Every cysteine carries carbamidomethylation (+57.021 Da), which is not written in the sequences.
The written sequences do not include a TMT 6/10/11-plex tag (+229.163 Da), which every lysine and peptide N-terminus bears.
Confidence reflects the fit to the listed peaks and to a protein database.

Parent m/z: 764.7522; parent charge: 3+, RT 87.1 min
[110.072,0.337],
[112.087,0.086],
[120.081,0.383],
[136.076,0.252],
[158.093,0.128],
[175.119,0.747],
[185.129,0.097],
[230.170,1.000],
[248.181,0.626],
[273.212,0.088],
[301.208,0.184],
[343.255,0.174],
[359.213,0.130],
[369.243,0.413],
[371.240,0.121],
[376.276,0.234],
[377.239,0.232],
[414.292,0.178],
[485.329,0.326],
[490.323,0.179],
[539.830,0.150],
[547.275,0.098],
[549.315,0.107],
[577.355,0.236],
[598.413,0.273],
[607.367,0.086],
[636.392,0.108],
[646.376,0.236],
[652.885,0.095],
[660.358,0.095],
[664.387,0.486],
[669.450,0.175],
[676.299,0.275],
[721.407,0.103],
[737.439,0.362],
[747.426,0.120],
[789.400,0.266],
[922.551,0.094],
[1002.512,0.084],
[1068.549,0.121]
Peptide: EMGLEVNPDRFLIGFVAR
Certainty: very high, 99%
Other possibilities: none found
PTMs: only the fixed ones
Formula: C101[13C]4H167N26[15N]O28S
Calculated monoisotopic mass: 2291.2299 Da
Precursor mass error: +2.1 ppm
Explained intensity: 36%
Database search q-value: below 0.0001
Fragment assignments: 175.119 y1 +R | 549.315 y5 | 922.551 y8 +FLI | 539.830 y9²⁺ +R | 359.213 b1 +E | 547.275 b3 +MG | 660.358 b4 +L | 789.400 b5 +E | 1002.512 b7 +VN | 158.093 y1-NH3 | 112.087 immonium R-NH3 | 120.081 immonium F | 230.170 whole tag
Another precursor seems to contribute: AIAIAQSLEAELDLPRPVR/3 at m/z 764.45, with 371.240 y3 | 414.292 b2 | 485.329 b3 | 598.413 b4 | 669.450 b5

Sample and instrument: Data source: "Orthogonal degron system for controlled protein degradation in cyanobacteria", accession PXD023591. Sampled organism(s): Synechococcus elongatus PCC 7942 = FACHB-805. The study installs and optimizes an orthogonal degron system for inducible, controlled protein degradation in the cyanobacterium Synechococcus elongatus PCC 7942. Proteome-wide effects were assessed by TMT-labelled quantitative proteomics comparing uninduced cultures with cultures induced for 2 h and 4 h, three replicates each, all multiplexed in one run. Cleavage enzyme: trypsin.